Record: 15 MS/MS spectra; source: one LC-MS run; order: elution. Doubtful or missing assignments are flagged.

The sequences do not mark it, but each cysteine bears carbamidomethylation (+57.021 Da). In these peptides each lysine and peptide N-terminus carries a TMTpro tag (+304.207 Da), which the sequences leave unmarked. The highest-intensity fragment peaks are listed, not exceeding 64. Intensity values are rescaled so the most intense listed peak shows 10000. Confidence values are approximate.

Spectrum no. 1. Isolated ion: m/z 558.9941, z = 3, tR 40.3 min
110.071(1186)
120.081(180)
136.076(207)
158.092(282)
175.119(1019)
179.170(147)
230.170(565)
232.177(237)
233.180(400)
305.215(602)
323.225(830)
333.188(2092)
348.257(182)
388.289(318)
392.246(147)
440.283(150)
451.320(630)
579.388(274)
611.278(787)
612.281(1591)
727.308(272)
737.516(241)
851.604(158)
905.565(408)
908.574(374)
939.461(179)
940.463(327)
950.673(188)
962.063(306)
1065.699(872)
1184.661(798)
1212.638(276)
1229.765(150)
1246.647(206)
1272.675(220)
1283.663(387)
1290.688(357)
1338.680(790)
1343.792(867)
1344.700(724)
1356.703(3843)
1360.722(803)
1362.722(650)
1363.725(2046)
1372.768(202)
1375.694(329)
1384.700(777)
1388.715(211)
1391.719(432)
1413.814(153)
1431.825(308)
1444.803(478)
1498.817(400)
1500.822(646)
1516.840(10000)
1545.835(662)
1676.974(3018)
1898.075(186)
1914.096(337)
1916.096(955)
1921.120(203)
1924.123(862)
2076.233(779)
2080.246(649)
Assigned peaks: 136.076 (immonium Y), 158.092 (y1-NH3), 175.119 (y1), 305.215 (intact tag), 333.188 (y3), 611.278 (y5), 737.516 (b1)
Top hit: KLVDYDSAR 0.90
Monoisotopic mass: 1673.9598 Da
Backbone bonds with an ion: 4 of 8
Observed mass: 1673.960 Da

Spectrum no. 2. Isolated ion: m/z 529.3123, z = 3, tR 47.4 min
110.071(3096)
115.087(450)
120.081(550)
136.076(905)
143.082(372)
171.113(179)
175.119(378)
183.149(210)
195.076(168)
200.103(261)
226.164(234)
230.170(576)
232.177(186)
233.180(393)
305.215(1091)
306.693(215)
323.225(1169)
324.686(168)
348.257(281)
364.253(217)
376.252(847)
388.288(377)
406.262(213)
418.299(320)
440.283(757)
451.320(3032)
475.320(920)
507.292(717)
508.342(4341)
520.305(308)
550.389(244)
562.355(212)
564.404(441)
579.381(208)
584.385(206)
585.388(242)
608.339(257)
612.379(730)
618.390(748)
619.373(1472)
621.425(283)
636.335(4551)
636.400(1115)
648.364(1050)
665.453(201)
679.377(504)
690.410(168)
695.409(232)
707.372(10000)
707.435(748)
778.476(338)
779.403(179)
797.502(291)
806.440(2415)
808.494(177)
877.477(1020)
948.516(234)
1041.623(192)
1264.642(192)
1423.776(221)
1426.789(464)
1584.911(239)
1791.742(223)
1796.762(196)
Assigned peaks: 226.164 (y1²⁺), 305.215 (intact tag), 406.262 (b1), 451.320 (y1), 520.305 (b2), 564.404 (y2), 648.364 (b3), 665.453 (y3), 779.403 (b4)
Top hit: TNQMAATIK 0.90
Monoisotopic mass: 1584.9155 Da
Backbone bonds with an ion: 7 of 8
Observed mass: 1584.915 Da

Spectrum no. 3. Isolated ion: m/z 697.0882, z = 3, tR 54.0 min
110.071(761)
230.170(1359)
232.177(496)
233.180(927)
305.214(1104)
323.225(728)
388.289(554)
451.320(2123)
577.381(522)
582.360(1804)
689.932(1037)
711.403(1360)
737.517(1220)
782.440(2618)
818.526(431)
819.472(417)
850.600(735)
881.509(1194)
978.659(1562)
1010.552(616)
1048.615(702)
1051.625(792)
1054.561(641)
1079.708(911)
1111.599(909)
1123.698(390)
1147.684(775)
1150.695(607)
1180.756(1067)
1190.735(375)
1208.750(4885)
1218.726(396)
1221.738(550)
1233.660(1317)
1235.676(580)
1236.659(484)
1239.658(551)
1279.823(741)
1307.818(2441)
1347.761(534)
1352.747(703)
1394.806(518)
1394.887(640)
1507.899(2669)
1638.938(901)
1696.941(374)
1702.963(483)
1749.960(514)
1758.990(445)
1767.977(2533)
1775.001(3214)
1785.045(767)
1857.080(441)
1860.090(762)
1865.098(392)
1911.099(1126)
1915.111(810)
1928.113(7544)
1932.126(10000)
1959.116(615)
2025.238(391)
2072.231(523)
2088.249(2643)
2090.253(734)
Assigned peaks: 305.214 (intact tag), 451.320 (y1), 582.360 (y2), 689.932 (b7²⁺), 711.403 (y3), 737.517 (b1), 782.440 (y4), 850.600 (b2), 881.509 (y5), 978.659 (b3), 1010.552 (y6), 1079.708 (b4), 1111.599 (y7), 1180.756 (a5), 1190.735 (b5-H2O), 1208.750 (b5), 1239.658 (y8), 1279.823 (a6), 1307.818 (b6), 1352.747 (y9), 1507.899 (b8), 1638.938 (b9)
Top hit: KLQTEVAEMK 0.99
Monoisotopic mass: 2088.2434 Da
Backbone bonds with an ion: 9 of 9
Observed mass: 2088.243 Da

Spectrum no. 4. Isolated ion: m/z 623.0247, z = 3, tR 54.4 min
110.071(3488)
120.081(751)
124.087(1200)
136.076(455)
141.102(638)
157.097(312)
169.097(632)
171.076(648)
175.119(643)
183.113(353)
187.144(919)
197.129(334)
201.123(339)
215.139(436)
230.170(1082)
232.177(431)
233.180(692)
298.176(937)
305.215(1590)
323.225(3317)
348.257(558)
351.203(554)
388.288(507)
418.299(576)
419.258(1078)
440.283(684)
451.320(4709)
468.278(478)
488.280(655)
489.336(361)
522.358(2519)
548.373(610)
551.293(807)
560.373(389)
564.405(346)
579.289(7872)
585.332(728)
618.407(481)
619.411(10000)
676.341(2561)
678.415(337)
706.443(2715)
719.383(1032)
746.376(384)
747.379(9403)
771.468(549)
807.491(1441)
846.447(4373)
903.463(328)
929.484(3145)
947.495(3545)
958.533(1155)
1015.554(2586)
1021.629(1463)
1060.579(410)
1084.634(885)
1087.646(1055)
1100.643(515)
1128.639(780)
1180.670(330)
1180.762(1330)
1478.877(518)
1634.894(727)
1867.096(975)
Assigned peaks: 141.102 (int. PA-CO), 169.097 (int. PA), 183.113 (int. VT-H2O), 187.144 (int. TL-CO), 197.129 (int. TL-H2O), 201.123 (int. VT), 215.139 (int. TL), 305.215 (intact tag), 419.258 (b1), 451.320 (y1), 522.358 (y2), 551.293 (a2), 579.289 (b2), 619.411 (y3), 676.341 (b3), 706.443 (y4), 719.383 (a4), 747.379 (b4), 807.491 (y5), 846.447 (b5), 929.484 (b6-H2O), 947.495 (b6), 1021.629 (y7), 1060.579 (b7)
Top hit: NCPAVTLTSPAK 0.99
Monoisotopic mass: 1866.0530 Da
Backbone bonds with an ion: 11 of 11
Observed mass: 1866.052 Da

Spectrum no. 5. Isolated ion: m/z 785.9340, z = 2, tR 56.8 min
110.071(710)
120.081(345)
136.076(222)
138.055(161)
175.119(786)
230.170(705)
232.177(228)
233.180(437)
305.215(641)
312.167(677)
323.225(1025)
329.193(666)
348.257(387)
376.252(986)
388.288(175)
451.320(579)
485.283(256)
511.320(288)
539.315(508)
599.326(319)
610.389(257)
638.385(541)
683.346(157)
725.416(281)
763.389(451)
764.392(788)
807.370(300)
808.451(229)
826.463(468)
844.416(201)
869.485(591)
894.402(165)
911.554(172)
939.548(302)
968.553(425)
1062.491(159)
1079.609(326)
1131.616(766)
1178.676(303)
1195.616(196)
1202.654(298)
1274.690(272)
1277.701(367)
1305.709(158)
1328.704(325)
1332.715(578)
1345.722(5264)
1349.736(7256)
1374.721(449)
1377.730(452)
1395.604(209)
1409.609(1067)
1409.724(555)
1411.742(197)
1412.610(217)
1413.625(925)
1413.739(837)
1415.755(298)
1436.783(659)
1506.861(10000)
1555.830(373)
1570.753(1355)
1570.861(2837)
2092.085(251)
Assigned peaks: 136.076 (immonium Y), 175.119 (y1), 305.215 (intact tag), 312.167 (y3-NH3), 329.193 (y3), 348.257 (a1), 376.252 (b1), 485.283 (y5), 511.320 (a2), 539.315 (b2), 610.389 (a3), 638.385 (b3), 725.416 (b4), 808.451 (b5-H2O), 826.463 (b5), 869.485 (y9-CH4SO), 911.554 (a6), 939.548 (b6), 968.553 (y10-CH4SO), 1079.609 (b8-CH4SO), 1131.616 (y11-CH4SO), 1178.676 (b9-CH4SO), 1195.616 (y11), 1570.861 (prec)
Top hit: AYVSTLM[Oxidation]GVPGR 0.90
Monoisotopic mass: 1569.8510 Da
Backbone bonds with an ion: 9 of 11
Observed mass: 1569.853 Da

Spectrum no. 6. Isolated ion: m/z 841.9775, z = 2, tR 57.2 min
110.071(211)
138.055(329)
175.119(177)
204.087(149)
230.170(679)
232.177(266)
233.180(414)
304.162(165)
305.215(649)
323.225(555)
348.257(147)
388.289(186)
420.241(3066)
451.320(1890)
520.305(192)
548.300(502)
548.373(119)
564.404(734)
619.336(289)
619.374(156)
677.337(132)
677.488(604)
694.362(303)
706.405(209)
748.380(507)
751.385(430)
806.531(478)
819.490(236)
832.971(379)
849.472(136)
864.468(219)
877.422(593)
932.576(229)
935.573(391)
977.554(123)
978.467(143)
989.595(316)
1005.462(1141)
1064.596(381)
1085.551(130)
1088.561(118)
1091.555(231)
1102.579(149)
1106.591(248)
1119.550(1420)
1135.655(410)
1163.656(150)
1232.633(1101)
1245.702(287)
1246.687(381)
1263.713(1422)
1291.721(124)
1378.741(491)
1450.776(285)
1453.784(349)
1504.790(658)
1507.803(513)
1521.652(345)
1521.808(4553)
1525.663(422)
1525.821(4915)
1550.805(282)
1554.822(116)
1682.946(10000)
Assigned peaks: 175.119 (y1), 305.215 (intact tag), 520.305 (b2), 619.374 (b3), 677.337 (y8-NH3), 694.362 (y8), 706.405 (b4), 751.385 (y9), 819.490 (b5), 832.971 (prec-H2O²⁺), 864.468 (y10), 932.576 (b6), 977.554 (y11), 989.595 (b7), 1163.656 (y13), 1291.721 (y14), 1682.946 (prec)
Top hit: SQVSLLGPPPGGGGR 0.90
Monoisotopic mass: 1681.9436 Da
Backbone bonds with an ion: 8 of 14
Observed mass: 1681.940 Da

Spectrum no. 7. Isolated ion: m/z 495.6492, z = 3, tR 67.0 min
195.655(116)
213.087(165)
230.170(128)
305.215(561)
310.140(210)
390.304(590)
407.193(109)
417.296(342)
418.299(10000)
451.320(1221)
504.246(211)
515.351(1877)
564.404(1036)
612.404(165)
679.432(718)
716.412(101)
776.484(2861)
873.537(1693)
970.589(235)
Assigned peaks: 213.087 (int. PD), 305.215 (intact tag), 310.140 (int. PPD), 390.304 (a1), 407.193 (int. PPPD), 418.299 (b1), 451.320 (y1), 504.246 (int. PPPPD), 515.351 (b2), 564.404 (y2), 612.404 (b3), 679.432 (y3), 776.484 (y4), 873.537 (y5), 970.589 (y6)
Top hit: LPPPPDIK 0.99
Monoisotopic mass: 1483.9259 Da
Backbone bonds with an ion: 7 of 7
Observed mass: 1483.926 Da

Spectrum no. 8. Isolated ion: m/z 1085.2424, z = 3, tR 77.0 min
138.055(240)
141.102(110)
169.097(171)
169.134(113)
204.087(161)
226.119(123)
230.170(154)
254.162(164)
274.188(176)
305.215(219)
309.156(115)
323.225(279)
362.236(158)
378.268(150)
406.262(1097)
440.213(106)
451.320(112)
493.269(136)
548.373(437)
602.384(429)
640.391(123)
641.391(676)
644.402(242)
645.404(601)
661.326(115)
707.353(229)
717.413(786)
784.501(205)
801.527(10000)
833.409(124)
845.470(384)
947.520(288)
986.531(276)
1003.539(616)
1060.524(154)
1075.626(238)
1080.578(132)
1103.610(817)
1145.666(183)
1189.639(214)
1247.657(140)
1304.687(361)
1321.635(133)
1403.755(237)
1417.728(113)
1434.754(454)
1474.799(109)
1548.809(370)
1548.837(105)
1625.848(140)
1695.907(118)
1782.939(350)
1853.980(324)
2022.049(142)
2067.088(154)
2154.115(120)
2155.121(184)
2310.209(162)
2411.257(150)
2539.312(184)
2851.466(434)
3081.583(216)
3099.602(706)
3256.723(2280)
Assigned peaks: 254.162 (int. PR), 305.215 (intact tag), 378.268 (a1), 406.262 (b1), 440.213 (int. PVDQ), 451.320 (y1), 548.373 (y2), 602.384 (b3), 717.413 (b4), 784.501 (y4-NH3), 801.527 (y4), 845.470 (b5), 1003.539 (b7), 1145.666 (y8), 1189.639 (b9)
Top hit: TPVDQTGVSGGVASFICQATGDPRPK 0.90
Monoisotopic mass: 3252.7058 Da
Backbone bonds with an ion: 10 of 25
Observed mass: 3252.705 Da

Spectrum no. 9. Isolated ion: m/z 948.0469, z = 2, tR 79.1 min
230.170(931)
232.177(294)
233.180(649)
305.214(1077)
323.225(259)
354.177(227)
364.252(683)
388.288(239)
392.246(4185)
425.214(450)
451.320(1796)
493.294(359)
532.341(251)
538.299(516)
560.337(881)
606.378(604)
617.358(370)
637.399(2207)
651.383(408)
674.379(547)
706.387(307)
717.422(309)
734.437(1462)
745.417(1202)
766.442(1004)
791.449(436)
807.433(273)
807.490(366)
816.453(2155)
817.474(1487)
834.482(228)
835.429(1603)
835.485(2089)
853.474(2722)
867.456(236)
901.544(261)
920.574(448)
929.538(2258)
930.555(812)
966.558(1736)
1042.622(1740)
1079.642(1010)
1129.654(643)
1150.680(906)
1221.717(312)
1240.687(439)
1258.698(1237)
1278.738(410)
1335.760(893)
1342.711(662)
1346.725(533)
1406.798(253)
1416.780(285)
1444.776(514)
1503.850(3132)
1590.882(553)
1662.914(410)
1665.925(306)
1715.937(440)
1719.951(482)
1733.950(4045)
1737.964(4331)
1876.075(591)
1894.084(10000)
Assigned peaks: 305.214 (intact tag), 354.177 (int. PAGGA), 364.252 (a1), 392.246 (b1), 425.214 (int. PAGGAA), 451.320 (y1), 532.341 (a3), 560.337 (b3), 617.358 (b4), 637.399 (y2), 674.379 (b5), 717.422 (a6), 745.417 (b6), 766.442 (y3), 816.453 (b7), 853.474 (y4), 901.544 (a8), 929.538 (b8), 966.558 (y5), 1042.622 (b9), 1079.642 (y6), 1129.654 (b10), 1150.680 (y7), 1221.717 (y8), 1240.687 (b11-H2O), 1258.698 (b11), 1278.738 (y9), 1335.760 (y10), 1406.798 (y11), 1416.780 (a12), 1444.776 (b12), 1503.850 (y12)
Top hit: SPAGGAALLSEWK 0.99
Monoisotopic mass: 1894.0809 Da
Backbone bonds with an ion: 12 of 12
Observed mass: 1894.079 Da

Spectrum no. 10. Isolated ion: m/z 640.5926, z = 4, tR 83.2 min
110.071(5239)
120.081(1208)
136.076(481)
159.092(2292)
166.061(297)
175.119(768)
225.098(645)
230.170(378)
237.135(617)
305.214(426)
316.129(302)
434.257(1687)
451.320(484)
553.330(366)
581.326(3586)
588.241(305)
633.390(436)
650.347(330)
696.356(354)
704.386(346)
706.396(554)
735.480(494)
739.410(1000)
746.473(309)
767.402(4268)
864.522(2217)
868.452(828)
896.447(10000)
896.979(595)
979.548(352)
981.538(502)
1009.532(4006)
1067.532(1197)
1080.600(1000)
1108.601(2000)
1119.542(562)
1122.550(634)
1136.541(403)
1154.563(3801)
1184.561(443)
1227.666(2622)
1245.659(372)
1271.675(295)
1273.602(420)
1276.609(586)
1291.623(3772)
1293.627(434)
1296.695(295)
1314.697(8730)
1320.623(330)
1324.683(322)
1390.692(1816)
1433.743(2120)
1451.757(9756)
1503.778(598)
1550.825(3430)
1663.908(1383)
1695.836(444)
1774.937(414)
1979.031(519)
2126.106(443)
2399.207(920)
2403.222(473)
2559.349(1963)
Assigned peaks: 110.071 (immonium H), 120.081 (immonium F), 159.092 (immonium W), 175.119 (y1), 225.098 (int. HS), 237.135 (int. VH), 305.214 (intact tag), 316.129 (int. WE), 434.257 (b1), 553.330 (a2), 581.326 (b2), 735.480 (y3), 739.410 (a3), 767.402 (b3), 864.522 (y4), 868.452 (a4), 896.447 (b4), 896.979 (y12²⁺), 979.548 (y5), 981.538 (a5), 1009.532 (b5), 1080.600 (y6), 1108.601 (b6), 1227.666 (y7), 1245.659 (b7), 1296.695 (y8-H2O), 1314.697 (y8), 1433.743 (y9-H2O), 1451.757 (y9), 1550.825 (y10), 1663.908 (y11), 1695.836 (b11), 1774.937 (y12-H2O), 1979.031 (y13), 2126.106 (y14), 2559.349 (prec)
Top hit: EFWEIVHSFTDEQKR 0.99
Monoisotopic mass: 2558.3415 Da
Backbone bonds with an ion: 13 of 14
Observed mass: 2558.341 Da

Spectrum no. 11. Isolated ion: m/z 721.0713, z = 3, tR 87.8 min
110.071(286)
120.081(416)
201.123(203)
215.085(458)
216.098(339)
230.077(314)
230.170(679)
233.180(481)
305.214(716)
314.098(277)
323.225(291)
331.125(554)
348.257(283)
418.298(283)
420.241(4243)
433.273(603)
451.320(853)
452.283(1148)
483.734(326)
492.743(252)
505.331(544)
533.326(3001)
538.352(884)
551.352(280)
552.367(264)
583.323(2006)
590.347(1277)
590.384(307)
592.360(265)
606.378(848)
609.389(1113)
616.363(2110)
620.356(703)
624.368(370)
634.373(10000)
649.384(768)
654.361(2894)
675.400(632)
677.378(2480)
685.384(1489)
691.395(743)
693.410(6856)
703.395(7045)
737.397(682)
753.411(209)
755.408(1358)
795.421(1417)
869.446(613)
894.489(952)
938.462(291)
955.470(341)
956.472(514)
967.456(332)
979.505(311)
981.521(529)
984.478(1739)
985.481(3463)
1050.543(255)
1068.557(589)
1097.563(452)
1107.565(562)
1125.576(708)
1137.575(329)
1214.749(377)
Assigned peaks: 120.081 (immonium F), 305.214 (intact tag), 418.298 (b1), 451.320 (y1), 538.352 (y2), 592.360 (y3-NH3), 609.389 (y3), 795.421 (b4), 894.489 (b5), 981.521 (b6), 1050.543 (b7-H2O), 1068.557 (b7), 1107.565 (b8-H2O), 1125.576 (b8)
Top hit: IFDDVSSGVSQLASK 0.98
Monoisotopic mass: 2160.1923 Da
Backbone bonds with an ion: 9 of 14
Observed mass: 2160.192 Da

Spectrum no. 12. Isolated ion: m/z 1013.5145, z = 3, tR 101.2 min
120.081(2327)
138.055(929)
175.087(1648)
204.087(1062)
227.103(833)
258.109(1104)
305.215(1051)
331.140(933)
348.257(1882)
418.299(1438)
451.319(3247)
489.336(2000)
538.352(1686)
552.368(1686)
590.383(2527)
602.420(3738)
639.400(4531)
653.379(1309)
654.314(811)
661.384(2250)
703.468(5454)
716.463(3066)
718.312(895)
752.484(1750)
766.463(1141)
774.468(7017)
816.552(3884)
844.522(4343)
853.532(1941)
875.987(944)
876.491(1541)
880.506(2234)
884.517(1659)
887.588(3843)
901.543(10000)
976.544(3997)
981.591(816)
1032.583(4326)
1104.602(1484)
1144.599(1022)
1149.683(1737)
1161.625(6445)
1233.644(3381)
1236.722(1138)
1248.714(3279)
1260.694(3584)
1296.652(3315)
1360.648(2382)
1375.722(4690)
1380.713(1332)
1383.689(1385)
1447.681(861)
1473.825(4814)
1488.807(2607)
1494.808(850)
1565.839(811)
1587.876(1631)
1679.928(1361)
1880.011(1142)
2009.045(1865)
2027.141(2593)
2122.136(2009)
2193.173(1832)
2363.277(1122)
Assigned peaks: 120.081 (immonium F), 305.215 (intact tag), 590.383 (b3), 654.314 (y5-CH4SO), 703.468 (b4), 718.312 (y5), 816.552 (b5), 887.588 (b6), 1149.683 (b8), 1236.722 (b9), 1296.652 (y11-CH4SO), 1360.648 (y11), 1383.689 (y12-CH4SO), 1447.681 (y12)
Top hit: TLALLAFDSPEESPFGDLLHMM[Oxidation]QR 0.55; alternatively TLALLAFDSPEESPFGDLLHM[Oxidation]MQR 0.35
The doubt is over which residue is modified.
Observed mass: 3037.522 Da

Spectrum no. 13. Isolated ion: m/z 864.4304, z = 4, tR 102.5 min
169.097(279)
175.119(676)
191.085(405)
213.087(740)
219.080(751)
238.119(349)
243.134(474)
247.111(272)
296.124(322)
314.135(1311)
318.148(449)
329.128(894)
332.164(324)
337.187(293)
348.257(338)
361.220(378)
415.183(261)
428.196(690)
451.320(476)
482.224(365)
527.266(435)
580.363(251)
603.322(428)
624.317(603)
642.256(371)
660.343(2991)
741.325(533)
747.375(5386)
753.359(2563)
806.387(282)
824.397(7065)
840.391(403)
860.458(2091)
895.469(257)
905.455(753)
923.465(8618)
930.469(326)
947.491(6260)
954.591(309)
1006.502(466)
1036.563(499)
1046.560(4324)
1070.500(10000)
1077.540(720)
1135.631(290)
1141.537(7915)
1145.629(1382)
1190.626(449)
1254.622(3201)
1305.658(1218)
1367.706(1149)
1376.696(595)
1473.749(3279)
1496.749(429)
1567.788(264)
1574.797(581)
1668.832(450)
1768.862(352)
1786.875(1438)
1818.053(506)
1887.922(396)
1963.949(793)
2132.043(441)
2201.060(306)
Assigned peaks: 169.097 (int. PA), 175.119 (y1), 191.085 (int. M[Oxidation]A-CO), 213.087 (int. PD), 219.080 (int. M[Oxidation]A), 243.134 (int. LE), 247.111 (int. VM[Oxidation]), 296.124 (int. TPD-H2O), 314.135 (int. TPD), 318.148 (int. AVM[Oxidation]), 329.128 (int. PAC), 332.164 (int. M[Oxidation]AL), 361.220 (y3), 415.183 (int. TPDT), 428.196 (int. PACV), 482.224 (int. PDTPA), 527.266 (int. PACVV), 603.322 (y5), 624.317 (b3), 642.256 (int. PDTPAC), 660.343 (y6), 747.375 (y7), 753.359 (b4), 806.387 (b5-H2O), 824.397 (b5), 860.458 (y8), 895.469 (a6), 905.455 (b6-H2O), 923.465 (b6), 930.469 (y9-NH3), 947.491 (y9), 1006.502 (b7-CH4SO), 1046.560 (y10), 1070.500 (b7), 1077.540 (b8-CH4SO), 1141.537 (b8), 1145.629 (y11), 1190.626 (b9-CH4SO), 1254.622 (b9), 1305.658 (y12), 1367.706 (b10), 1376.696 (y13), 1473.749 (y14), 1496.749 (b11), 1567.788 (b12), 1574.797 (y15), 1668.832 (b13), 1768.862 (y17-H2O), 1786.875 (y17), 1887.922 (y18), 1963.949 (b16-H2O), 2132.043 (b18-H2O)
Top hit: MGMEAVM[Oxidation]ALLEATPDTPACVVSLSGNQSVR 0.99
Monoisotopic mass: 3453.6937 Da
Backbone bonds with an ion: 24 of 29
Observed mass: 3453.692 Da

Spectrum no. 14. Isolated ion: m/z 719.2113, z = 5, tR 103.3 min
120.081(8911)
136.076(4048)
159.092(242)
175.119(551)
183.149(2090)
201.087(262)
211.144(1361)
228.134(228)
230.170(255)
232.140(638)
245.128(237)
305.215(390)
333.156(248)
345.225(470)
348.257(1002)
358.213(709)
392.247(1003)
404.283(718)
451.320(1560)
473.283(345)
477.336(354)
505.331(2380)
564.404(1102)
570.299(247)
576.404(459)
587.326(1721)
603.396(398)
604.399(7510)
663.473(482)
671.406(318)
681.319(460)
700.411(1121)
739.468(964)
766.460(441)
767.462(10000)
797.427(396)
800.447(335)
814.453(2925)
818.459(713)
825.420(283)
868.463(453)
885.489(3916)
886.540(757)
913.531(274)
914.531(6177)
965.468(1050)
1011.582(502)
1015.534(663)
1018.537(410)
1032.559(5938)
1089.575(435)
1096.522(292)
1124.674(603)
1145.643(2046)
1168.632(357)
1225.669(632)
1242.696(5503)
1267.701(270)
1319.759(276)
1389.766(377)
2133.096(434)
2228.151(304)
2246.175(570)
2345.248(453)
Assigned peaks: 305.215 (intact tag), 392.247 (a1), 451.320 (y1), 564.404 (y2), 663.473 (y3), 681.319 (b3), 965.468 (b6), 2133.096 (b16), 2228.151 (b17-H2O), 2246.175 (b17), 2345.248 (b18)
Top hit: DTCLNGLVQLLSNRDELVVAESVVVIK 0.90
Monoisotopic mass: 3591.0203 Da
Backbone bonds with an ion: 8 of 26
Observed mass: 3591.020 Da

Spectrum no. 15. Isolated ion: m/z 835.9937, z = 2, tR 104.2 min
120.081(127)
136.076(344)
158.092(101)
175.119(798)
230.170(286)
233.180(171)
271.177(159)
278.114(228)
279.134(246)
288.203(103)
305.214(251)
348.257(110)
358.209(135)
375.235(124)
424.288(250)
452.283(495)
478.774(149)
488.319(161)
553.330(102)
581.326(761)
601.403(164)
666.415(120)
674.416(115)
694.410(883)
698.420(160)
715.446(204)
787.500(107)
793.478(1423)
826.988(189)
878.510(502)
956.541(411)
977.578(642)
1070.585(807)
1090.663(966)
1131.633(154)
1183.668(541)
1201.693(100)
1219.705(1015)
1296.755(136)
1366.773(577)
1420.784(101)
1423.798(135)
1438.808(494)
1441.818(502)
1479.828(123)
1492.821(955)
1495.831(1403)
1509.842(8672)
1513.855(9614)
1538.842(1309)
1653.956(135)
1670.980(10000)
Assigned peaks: 120.081 (immonium F), 136.076 (immonium Y), 158.092 (y1-NH3), 175.119 (y1), 271.177 (y2-NH3), 288.203 (y2), 305.214 (intact tag), 358.209 (y3-NH3), 375.235 (y3), 424.288 (a1), 452.283 (b1), 488.319 (y4), 553.330 (a2), 581.326 (b2), 601.403 (y5), 666.415 (a3), 694.410 (b3), 698.420 (y6-NH3), 715.446 (y6), 793.478 (b4), 826.988 (prec-H2O²⁺), 878.510 (y7), 956.541 (b5), 977.578 (y8), 1070.585 (b6), 1090.663 (y9), 1183.668 (b7), 1201.693 (y10-H2O), 1219.705 (y10), 1296.755 (b8), 1670.980 (prec)
Top hit: FEIVYNLLSLR 0.99
Monoisotopic mass: 1669.9728 Da
Backbone bonds with an ion: 10 of 10
Observed mass: 1669.973 Da

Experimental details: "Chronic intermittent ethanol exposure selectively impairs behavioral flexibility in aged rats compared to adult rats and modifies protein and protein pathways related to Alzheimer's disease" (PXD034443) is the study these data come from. Taxonomy: Rattus norvegicus. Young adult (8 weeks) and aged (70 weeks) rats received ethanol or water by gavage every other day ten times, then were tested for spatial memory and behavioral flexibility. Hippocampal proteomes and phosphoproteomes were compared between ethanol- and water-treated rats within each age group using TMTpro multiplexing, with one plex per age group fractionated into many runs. Conditions of this sample: material: hippocampus; time: aged (70 weeks old at start); tmt mix: ethanol gavage and water gavage rats; fraction: 9. Protease: trypsin. Instrument = Q Exactive HF.